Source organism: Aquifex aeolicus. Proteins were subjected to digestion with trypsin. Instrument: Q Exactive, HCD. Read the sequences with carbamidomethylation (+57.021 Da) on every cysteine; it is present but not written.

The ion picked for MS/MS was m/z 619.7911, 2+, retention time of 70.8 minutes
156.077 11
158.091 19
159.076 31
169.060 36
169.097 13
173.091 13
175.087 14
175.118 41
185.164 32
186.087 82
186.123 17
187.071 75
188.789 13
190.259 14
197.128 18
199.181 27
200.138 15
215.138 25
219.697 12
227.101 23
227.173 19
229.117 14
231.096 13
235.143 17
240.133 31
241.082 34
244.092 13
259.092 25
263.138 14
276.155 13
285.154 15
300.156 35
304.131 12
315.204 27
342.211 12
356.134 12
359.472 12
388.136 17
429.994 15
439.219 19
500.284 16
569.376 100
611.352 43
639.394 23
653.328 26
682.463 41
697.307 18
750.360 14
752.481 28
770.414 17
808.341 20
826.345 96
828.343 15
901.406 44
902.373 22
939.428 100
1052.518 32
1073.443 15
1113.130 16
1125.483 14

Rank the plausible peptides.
{"GEILEEEYEK": "99%"}

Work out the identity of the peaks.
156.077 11 unassigned
158.091 19 unassigned
159.076 31 a2
169.060 36 b2-H2O
169.097 13 unassigned
173.091 13 unassigned
175.087 14 unassigned
175.118 41 unassigned
185.164 32 unassigned
186.087 82 unassigned
186.123 17 unassigned
187.071 75 b2
188.789 13 unassigned
190.259 14 unassigned
197.128 18 unassigned
199.181 27 unassigned
200.138 15 unassigned
215.138 25 unassigned
219.697 12 unassigned
227.101 23 unassigned
227.173 19 unassigned
229.117 14 unassigned
231.096 13 unassigned
235.143 17 unassigned
240.133 31 unassigned
241.082 34 unassigned
244.092 13 unassigned
259.092 25 unassigned
263.138 14 unassigned
276.155 13 y2
285.154 15 unassigned
300.156 35 b3
304.131 12 unassigned
315.204 27 unassigned
342.211 12 unassigned
356.134 12 unassigned
359.472 12 unassigned
388.136 17 int. EEE
429.994 15 unassigned
439.219 19 y3
500.284 16 unassigned
569.376 100 unassigned
611.352 43 unassigned
639.394 23 unassigned
653.328 26 unassigned
682.463 41 unassigned
697.307 18 y5
750.360 14 unassigned
752.481 28 unassigned
770.414 17 unassigned
808.341 20 y6-H2O
826.345 96 y6
828.343 15 unassigned
901.406 44 unassigned
902.373 22 unassigned
939.428 100 y7
1052.518 32 y8
1073.443 15 unassigned
1113.130 16 unassigned
1125.483 14 unassigned

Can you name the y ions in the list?
y2, y3, y5, y6, y7 and y8.

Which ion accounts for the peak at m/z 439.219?
m/z 439.219 = y3; the last 3 residues (YEK), charge 1+.